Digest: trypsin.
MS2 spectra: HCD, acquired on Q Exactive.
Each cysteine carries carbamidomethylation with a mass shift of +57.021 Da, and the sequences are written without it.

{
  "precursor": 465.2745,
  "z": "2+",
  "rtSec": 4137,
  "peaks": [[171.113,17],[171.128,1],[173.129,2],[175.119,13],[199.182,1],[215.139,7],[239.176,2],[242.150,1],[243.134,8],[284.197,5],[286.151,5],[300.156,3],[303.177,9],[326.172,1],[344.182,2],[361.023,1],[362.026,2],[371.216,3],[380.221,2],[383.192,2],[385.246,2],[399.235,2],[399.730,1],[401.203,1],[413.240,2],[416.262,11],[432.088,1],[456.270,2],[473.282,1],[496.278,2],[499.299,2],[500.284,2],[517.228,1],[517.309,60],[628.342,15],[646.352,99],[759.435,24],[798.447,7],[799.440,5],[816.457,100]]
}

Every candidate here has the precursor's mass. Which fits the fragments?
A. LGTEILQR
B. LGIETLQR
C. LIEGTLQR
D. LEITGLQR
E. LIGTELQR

B
Totals of matched b and y ions: 8 for A, 11 for B, 6 for C, 6 for D and 7 for E.

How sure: 0.99
Ions assigned: 816.457 -> y7; 646.352 -> y5; 517.309 -> y4; 759.435 -> y6; 171.113 -> b2; 628.342 -> y5-H2O; 175.119 -> y1; 416.262 -> y3; 303.177 -> y2; 243.134 -> internal IE; 215.139 -> internal TL; 798.447 -> y7-H2O; 284.197 -> b3; 286.151 -> y2-NH3; 300.156 -> internal GIE; 371.216 -> y6-H2O++; 380.221 -> y6++; 399.235 -> y3-NH3; 500.284 -> y4-NH3; 344.182 -> internal IET; 456.270 -> parent-H2O++; 413.240 -> b4; 499.299 -> y4-H2O; 385.246 -> a4; 496.278 -> b5-H2O; 326.172 -> internal IET-H2O; 399.730 -> y7-H2O++; 401.203 -> internal GIET; 242.150 -> internal LQ